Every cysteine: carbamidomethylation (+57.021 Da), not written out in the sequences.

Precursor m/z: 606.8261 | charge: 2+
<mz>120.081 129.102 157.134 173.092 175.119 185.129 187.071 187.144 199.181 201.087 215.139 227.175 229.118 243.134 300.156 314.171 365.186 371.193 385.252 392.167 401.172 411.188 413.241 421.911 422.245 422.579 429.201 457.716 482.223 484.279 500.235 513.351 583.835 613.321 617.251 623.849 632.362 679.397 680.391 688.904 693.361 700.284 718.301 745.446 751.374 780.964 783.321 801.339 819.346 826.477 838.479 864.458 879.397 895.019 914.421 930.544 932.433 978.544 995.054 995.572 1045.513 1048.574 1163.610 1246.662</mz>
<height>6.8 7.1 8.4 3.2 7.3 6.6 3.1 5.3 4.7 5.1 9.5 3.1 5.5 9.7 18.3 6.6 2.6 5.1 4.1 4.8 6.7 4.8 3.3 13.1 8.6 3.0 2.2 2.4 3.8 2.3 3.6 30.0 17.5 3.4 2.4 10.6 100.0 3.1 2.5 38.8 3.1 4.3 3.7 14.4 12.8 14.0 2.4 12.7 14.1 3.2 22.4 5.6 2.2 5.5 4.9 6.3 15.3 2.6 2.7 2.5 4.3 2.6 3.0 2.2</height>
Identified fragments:
mz,ion
175.119,y1
385.252,y3
679.397,y5
978.544,y8
120.081,immonium F
Candidate: FSADLFFIPR [more likely than not]
Measured neutral mass: 1211.638 Da

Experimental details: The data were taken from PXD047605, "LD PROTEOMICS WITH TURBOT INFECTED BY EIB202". Species of origin: Scophthalmus maximus. Experimental condition: material: liver lipid droplets; time: 48 hours post-injection; treatment: PBS injection (control). The protease here was trypsin. Fragmentation: HCD; instrument: Q Exactive HF.